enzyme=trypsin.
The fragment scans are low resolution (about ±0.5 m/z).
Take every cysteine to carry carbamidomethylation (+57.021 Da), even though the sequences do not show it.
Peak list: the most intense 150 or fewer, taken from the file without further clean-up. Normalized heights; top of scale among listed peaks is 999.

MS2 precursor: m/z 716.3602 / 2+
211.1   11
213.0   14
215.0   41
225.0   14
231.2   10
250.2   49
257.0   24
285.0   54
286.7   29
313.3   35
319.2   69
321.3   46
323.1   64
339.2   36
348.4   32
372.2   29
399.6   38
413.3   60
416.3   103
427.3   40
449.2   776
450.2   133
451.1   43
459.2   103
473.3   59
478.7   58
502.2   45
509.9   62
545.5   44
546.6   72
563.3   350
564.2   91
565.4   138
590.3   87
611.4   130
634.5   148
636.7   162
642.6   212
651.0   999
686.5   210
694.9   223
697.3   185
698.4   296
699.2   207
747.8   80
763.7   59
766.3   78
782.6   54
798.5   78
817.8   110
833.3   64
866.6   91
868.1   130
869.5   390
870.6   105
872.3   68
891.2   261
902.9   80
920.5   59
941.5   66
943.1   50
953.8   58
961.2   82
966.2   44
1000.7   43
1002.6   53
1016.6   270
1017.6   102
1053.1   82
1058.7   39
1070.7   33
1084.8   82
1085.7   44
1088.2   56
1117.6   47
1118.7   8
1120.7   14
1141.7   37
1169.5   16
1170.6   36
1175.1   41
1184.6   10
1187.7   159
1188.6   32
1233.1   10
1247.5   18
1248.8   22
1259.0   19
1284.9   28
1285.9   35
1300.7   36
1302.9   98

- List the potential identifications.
  ALYDTFSAFGNIL
Probability: 0.99
Other candidates: none

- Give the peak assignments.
  b3 348.4, y4 416.3, y5 563.3, y6 634.5, b7 798.5, b8 869.5, b8 isotope 870.6, b9 1016.6, b9 isotope 1017.6, y10 1084.8, y10 isotope 1085.7, b11-H2O 1169.5, b11-NH3 1170.6, b11 1187.7, b11 isotope 1188.6, b12 1300.7

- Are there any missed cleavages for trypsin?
  None.

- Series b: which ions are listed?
  b3, b7, b8, b9, b11 and b12.

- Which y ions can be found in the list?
  y4, y5, y6 and y10.